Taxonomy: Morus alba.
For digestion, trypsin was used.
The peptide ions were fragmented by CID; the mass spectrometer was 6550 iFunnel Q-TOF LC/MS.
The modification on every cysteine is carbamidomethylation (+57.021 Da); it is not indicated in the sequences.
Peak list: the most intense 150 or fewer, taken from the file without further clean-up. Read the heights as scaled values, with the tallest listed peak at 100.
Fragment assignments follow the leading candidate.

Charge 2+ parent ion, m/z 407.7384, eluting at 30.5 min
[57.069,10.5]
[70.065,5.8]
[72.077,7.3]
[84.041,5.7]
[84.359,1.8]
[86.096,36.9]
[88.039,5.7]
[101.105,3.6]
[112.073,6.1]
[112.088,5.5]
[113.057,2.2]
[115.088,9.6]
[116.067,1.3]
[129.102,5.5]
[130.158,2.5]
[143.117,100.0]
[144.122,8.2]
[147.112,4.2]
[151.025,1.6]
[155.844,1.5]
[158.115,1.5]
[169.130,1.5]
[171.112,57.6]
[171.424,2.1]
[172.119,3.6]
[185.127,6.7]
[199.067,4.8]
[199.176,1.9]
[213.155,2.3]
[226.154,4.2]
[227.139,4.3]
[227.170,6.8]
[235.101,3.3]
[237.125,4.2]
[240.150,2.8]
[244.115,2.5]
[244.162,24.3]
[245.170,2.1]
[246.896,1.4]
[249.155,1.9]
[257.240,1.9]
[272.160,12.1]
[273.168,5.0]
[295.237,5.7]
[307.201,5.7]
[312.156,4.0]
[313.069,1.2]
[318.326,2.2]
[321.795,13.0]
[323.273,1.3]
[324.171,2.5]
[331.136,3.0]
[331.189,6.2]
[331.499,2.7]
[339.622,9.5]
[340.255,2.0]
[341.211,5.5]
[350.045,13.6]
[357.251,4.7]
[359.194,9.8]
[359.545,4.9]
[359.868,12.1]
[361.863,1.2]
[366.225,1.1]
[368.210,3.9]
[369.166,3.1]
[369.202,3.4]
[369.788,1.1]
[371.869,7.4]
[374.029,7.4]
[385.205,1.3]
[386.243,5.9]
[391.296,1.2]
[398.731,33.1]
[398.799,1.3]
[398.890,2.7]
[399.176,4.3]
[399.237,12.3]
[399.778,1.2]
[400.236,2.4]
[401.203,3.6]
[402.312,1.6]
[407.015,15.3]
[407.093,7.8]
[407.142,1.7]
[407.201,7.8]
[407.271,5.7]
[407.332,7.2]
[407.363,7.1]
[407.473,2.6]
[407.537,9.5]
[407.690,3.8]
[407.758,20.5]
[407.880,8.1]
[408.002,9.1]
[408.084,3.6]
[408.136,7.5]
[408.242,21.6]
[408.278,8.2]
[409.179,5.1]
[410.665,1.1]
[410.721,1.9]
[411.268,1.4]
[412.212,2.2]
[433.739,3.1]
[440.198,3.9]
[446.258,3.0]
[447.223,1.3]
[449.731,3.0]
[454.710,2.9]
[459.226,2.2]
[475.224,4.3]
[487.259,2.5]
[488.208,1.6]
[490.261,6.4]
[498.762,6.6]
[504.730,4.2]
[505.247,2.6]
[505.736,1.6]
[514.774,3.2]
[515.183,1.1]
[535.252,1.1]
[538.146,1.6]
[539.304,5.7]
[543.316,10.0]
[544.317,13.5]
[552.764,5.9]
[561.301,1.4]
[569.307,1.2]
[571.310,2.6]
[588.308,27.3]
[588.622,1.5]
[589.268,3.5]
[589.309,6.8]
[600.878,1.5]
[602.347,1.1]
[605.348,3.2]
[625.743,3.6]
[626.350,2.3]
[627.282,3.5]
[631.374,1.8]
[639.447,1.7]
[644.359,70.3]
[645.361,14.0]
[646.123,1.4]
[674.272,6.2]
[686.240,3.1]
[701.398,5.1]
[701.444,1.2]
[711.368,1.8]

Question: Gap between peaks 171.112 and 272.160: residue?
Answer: Spacing 101.048 -> threonine (T), residue mass 101.048.

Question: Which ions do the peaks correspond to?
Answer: y1 +K = 147.112, y2 +P = 244.162, y3 +I = 357.251, y5 +GE = 543.316, y6 +T = 644.359, b2 +GI = 171.112, b3 +T = 272.160, b6 +GEI = 571.310, y1-18 = 129.102, y2-18 = 226.154, y2-17 = 227.139, y6-18 = 626.350, a2 = 143.117, prec-18(2+) = 398.731, int(ITGE) = 401.203, Imm-P = 70.065, Imm-L/I = 86.096, a2 M+1 = 144.122, y6 M+1 = 645.361

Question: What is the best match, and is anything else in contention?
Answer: GITGEIPK
Estimated confidence: 0.95
Also possible: none found

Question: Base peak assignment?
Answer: The peak at m/z 143.117 is assigned to a2, which represents the first 2 residues (GI), charge 1+, minus CO.